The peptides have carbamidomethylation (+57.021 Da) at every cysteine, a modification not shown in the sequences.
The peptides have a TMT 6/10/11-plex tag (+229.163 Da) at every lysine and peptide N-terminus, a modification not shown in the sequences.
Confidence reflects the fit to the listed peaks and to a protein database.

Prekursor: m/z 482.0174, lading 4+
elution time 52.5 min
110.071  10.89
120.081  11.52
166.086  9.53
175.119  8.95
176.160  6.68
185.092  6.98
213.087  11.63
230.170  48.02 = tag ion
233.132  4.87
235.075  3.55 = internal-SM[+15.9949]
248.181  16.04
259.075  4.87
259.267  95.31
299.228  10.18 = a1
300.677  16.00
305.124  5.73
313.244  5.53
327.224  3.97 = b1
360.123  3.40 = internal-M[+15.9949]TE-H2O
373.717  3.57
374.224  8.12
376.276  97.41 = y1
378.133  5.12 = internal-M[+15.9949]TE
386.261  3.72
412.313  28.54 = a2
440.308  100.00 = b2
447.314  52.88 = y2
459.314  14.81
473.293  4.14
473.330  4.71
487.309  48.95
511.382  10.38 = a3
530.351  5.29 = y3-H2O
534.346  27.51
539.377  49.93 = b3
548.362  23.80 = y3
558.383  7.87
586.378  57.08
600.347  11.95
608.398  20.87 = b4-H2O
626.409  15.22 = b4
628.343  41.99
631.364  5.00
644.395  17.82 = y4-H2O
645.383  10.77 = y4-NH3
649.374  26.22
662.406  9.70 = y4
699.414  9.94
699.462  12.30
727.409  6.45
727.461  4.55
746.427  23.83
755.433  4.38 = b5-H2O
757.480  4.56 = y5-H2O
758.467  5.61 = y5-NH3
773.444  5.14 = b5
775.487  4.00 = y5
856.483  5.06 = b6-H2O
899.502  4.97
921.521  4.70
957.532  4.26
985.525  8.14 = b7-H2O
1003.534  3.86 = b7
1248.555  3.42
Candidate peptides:
  PLVSM[+15.9949]TEM[+15.9949]LNTAK (high)
Formula: C77[13C]8H147N17[15N]2O26S2
Calculated mass: 1924.0415 Da
Precursor mass error: -0.5 ppm
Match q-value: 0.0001
Protein: Probable fructose-bisphosphate aldolase (fbaA, P13243)
Location: 2-14
Organism: Bacillus subtilis
Residues whose order the peaks leave open: T6-E7

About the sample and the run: The sample is from Bacillus subtilis PY79. Sample details: strain: PY79; material: mature spores; extract: high pH reversed-phase peptide fraction; fraction: 5. Cleaved with trypsin. Instrument of acquisition: Orbitrap Fusion.